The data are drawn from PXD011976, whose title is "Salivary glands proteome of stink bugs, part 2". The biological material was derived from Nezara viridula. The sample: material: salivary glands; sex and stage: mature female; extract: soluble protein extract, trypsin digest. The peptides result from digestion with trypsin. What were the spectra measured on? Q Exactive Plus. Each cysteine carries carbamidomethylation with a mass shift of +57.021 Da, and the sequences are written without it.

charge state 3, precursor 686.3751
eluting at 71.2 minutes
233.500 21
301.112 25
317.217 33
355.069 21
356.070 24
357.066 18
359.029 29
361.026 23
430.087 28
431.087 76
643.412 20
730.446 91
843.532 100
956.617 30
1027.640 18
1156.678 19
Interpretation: GENVATTEVEAIISNIVGLK
Chance of being right: 90%
Elemental formula: C89H153N23O32 | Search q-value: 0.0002 | Stretches of unproven order: G1-N3, V4-V9, N15-V17, G18-K20
Peak identities: y3 (317.217), y6 (643.412), y7 (730.446), y8 (843.532), y9 (956.617), y10 (1027.640), y11 (1156.678), b3 (301.112)